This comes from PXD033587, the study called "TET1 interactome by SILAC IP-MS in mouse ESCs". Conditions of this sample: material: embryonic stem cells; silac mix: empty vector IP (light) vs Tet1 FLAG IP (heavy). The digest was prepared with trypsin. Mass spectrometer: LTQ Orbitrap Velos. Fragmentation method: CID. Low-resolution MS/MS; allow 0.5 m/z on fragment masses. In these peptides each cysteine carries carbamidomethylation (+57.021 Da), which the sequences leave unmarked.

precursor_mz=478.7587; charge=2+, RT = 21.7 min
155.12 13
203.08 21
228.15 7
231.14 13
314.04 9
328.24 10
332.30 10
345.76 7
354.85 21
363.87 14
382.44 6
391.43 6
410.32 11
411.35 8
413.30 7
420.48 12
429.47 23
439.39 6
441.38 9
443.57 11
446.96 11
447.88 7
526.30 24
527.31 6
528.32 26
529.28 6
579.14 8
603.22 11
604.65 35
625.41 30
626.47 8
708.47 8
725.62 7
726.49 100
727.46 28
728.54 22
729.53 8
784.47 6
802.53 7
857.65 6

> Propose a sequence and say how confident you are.
VMTVSFHK(+8)
Assignment confidence: 99%

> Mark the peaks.
155.12 is y1, 439.39 is y3, 526.30 is y4, 625.41 is y5, 726.49 is y6, 363.87 is y6++, 429.47 is y7++, 231.14 is b2, 332.30 is b3, 802.53 is b7, 708.47 is y6-H2O, 354.85 is y6-H2O++, 413.30 is b4-H2O, 784.47 is b7-H2O, 203.08 is a2, 527.31 is y4 isotope, 626.47 is y5 isotope, 727.46 is y6 isotope

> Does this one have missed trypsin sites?
There are none.

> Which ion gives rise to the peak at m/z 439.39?
Peak m/z 439.39 -> y3: the last 3 residues (FHK), charge 1+.